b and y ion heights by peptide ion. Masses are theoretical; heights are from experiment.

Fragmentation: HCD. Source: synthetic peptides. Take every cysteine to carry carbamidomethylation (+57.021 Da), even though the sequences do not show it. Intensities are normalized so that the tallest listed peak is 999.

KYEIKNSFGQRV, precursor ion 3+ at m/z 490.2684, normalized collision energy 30
118.086: 34 y1
274.187: 45 y2
292.166: 57 b2
303.672: 34 y5^2
347.188: 23 y6^2
388.719: 57 b6^2
402.246: 79 y3
421.208: 91 b3
432.235: 79 b7^2
459.267: 988 y4
468.257: 284 y8^2
505.769: 23 b8^2
524.799: 307 y9^2
534.292: 204 b4
589.320: 341 y10^2
606.336: 545 y5
670.852: 999 y11^2
676.359: 68 b11^2
693.368: 590 y6
807.411: 500 y7
935.506: 148 y8
1048.590: 57 y9

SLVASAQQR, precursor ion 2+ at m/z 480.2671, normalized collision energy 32
175.119: 50 y1
201.123: 629 b2
300.192: 160 b3
303.178: 30 y2
380.209: 10 y7^2
431.236: 60 y3
502.273: 130 y4
589.305: 559 y5
660.342: 999 y6
759.411: 609 y7

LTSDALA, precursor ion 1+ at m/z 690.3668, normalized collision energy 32
203.139: 242 y2
215.139: 626 b2
417.198: 303 b4
488.235: 999 b5
601.319: 111 b6